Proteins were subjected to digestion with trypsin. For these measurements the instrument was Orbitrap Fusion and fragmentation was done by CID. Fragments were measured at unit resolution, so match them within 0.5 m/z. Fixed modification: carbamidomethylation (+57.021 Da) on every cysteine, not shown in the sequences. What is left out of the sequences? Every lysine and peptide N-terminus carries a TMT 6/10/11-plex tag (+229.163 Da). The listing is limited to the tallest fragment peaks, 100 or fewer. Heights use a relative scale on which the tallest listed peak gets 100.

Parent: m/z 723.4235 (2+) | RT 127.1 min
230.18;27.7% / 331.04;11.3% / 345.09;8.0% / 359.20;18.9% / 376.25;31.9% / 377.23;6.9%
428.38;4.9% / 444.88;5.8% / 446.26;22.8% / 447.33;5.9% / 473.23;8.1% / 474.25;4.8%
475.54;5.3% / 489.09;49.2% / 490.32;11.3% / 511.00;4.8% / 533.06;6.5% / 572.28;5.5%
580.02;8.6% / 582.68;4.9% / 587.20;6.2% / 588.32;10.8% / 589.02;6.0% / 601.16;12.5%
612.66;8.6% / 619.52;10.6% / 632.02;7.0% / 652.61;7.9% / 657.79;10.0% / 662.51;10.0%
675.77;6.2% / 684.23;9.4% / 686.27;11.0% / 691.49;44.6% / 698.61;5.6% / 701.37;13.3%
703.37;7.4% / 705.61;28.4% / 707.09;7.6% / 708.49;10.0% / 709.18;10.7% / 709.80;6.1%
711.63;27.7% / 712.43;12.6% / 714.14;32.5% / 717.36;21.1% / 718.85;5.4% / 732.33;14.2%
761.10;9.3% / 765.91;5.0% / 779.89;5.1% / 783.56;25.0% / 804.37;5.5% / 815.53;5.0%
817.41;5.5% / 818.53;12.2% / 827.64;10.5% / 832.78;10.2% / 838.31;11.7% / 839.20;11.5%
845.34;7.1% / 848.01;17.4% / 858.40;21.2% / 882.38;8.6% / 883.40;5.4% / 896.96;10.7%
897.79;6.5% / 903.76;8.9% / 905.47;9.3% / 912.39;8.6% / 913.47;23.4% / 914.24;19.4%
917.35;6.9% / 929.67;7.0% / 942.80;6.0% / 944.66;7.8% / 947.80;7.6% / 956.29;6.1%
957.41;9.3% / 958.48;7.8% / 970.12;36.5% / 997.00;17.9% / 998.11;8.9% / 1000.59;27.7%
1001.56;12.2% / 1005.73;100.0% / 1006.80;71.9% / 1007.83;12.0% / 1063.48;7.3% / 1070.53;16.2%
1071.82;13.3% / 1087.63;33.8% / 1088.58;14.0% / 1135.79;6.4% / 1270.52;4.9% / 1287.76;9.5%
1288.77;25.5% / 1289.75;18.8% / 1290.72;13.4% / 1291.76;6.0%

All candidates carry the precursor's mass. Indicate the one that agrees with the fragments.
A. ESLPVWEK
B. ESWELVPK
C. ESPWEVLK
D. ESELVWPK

C = ESPWEVLK. The number of matched b and y ions is 7 for A, 10 for B, 12 for C and 7 for D.

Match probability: 99%
Peak annotations:
359.20	b1
376.25	y1
377.23	y1 isotope
446.26	b2
447.33	b2 isotope
588.32	y3
701.37	a4
714.14	parent-H2O 2+
717.36	y4
858.40	b5
957.41	b6
1000.59	y6
1001.56	y6 isotope
1070.53	b7
1087.63	y7
1088.58	y7 isotope